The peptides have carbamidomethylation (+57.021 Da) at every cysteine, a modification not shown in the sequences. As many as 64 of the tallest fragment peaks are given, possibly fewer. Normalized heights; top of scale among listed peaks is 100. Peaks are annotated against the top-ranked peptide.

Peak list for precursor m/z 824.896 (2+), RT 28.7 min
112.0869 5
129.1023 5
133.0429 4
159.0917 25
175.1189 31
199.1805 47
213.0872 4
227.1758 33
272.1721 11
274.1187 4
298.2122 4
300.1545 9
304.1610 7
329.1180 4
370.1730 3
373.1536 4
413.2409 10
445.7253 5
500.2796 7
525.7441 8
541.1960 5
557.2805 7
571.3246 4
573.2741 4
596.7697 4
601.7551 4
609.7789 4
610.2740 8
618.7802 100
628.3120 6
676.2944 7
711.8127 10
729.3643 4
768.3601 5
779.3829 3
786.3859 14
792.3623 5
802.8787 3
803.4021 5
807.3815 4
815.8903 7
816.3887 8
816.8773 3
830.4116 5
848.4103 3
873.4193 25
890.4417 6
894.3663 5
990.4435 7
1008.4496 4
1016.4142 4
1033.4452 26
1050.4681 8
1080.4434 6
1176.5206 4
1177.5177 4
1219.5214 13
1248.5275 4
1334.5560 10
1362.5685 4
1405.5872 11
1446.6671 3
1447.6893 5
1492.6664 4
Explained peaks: 175.12 = y1, 304.16 = y2, 803.40 = y7, 890.44 = y8, 445.73 = y8^2, 1050.47 = y9, 525.74 = y9^2, 618.78 = y10^2, 676.29 = y11^2, 711.81 = y12^2, 768.36 = y13^2, 227.18 = b2, 298.21 = b3, 413.24 = b4, 557.28 = y4-NH3, 628.31 = y5-NH3, 729.36 = y6-NH3, 786.39 = y7-NH3, 873.42 = y8-NH3, 1033.45 = y9-NH3, 1219.52 = y10-NH3, 609.78 = y10-H2O^2, 610.27 = y10-NH3^2, 1334.56 = y11-NH3, 1405.59 = y12-NH3, 199.18 = a2, 815.89 = prec-H2O^2, 816.39 = prec-NH3^2, 300.15 = internal LAD, 373.15 = internal ADW, 112.09 = imm R-NH3, 133.04 = imm C(cam), 159.09 = imm W
Putative peptide: LLADWCSGTANRER
Assignment confidence: high
Close rivals: none
PTMs: only the fixed ones | Monoisotopic mass: 1647.7787 Da | Cleavages seen: 9 of 13 | Residues whose order the peaks leave open: G8-R12

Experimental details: Recorded for this sample: run type: standard. Frag. method: HCD. Source: synthetic peptides.